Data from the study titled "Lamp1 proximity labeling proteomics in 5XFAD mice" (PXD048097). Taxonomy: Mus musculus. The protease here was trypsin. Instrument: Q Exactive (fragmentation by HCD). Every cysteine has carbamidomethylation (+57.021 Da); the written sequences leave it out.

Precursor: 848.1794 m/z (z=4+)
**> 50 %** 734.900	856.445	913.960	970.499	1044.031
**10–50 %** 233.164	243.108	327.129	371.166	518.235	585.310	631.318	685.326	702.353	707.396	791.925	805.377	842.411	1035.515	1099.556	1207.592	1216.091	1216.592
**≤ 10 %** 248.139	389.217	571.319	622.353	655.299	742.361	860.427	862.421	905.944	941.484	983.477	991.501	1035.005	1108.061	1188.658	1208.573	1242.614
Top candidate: NQQFLAGTVDTQFIDENPELFQLRPAQNR - 0.99
Theoretical neutral mass: 3388.6800 Da
Matched intensity: 79%
Cleavages seen: 15 of 28
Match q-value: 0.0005
Measured neutral mass: 3388.688 Da
Stretches of unproven order: N1-Q2, G7-T8, D10-T11, P18-R24, P25-R29
Fragment assignments: 243.108 = b2; 371.166 = b3; 389.217 = internal QFL; 518.235 = b4; 585.310 = y5; 631.318 = b5; 685.326 = b6-NH3; 702.353 = b6; 734.900 = y12++; 791.925 = y13++; 842.411 = b8-H2O; 856.445 = y14++; 860.427 = b8; 913.960 = y15++; 941.484 = b9-H2O; 970.499 = y16++; 1035.515 = y17-NH3++; 1044.031 = y17++; 1099.556 = y18-NH3++; 1108.061 = y18++; 1207.592 = y20-NH3++; 1216.091 = y20++; 1216.592 = y20++ M+1